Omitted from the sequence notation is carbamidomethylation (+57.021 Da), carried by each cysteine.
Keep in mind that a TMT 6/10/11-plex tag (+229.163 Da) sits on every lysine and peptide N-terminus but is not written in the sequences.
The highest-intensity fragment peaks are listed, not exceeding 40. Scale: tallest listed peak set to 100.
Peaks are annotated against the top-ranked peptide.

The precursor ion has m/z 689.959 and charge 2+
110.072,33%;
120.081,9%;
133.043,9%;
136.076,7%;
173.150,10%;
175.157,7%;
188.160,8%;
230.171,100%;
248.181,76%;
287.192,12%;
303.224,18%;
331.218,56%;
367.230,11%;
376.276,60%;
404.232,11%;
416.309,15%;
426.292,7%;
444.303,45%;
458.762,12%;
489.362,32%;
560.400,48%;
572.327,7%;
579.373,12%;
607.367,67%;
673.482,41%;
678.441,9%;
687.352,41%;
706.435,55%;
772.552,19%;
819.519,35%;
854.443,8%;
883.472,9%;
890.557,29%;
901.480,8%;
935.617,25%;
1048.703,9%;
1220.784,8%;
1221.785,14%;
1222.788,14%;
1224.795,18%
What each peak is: 376.28 (y1 +K); 489.36 (y2 +L); 560.40 (y3 +A); 673.48 (y4 +I); 772.55 (y5 +V); 935.62 (y6 +Y); 1048.70 (y7 +I); 331.22 (b1 +T); 444.30 (b2 +I); 607.37 (b3 +Y); 706.44 (b4 +V); 819.52 (b5 +I); 890.56 (b6 +A); 426.29 (b2-18); 303.22 (a1); 416.31 (a2); 579.37 (a3); 678.44 (a4); 136.08 (Imm-Y); 230.17 (tag ion)
What it could be:
- TIYVIALK - 99%
Modified residues: only the fixed ones
Theoretical neutral mass: 1377.9001 Da
Matched intensity: 68%
Backbone bonds with an ion: 7 of 7
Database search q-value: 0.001
Specificity: one end was not made by the enzyme

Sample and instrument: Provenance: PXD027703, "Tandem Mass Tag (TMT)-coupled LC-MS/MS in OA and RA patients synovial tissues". The sample originates from Homo sapiens. The peptides result from digestion with trypsin. Instrument used: Q Exactive. Fragmentation used: HCD.